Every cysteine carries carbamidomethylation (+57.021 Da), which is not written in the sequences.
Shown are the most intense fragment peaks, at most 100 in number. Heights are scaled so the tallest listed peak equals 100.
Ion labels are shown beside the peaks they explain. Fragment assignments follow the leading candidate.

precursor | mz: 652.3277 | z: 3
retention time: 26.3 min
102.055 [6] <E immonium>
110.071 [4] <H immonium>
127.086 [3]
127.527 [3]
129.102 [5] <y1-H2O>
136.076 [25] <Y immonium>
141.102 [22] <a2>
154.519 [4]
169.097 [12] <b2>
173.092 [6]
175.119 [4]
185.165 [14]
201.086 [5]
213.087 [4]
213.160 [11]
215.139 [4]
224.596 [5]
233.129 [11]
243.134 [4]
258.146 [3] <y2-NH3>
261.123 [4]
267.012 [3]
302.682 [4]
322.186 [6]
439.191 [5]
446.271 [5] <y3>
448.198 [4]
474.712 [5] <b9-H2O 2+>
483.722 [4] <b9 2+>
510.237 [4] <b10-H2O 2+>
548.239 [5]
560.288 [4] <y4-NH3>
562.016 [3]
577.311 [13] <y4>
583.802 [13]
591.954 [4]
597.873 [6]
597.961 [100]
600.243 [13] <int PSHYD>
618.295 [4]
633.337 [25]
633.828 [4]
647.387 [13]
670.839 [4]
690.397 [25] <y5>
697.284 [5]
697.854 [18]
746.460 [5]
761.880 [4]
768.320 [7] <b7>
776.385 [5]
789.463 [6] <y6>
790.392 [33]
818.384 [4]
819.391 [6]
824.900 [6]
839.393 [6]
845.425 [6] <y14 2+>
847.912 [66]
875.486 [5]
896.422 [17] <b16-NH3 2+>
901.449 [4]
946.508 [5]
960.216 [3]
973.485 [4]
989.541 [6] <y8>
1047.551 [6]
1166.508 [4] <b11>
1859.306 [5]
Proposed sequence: APPSHYDPTAEVLMK[Carbamyl]QK
Assignment confidence: 85%
Other contenders: another sequence or form (15%)
Elemental formula: C86H135N23O27S
Precursor error: -0.3 ppm
Intensity explained: 29%
Bond coverage: 8 of 16
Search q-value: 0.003
From protein: Zasp-like motif domain-containing protein (ANN_14984, A0ABQ8SYF6)
Location: 68-84
Order not fixed by the main ion series: A1-P2, S4-D7, P8-T9, A10-E11, K15-K17

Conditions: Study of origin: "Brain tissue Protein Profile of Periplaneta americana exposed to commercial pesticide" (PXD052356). Biological source: Periplaneta americana. Experimental condition: material: brain tissue; treatment: commercial pesticide (Laxman Rekha). Proteins were cut into peptides with trypsin. Instrument used: Q Exactive. Fragmentation used: HCD.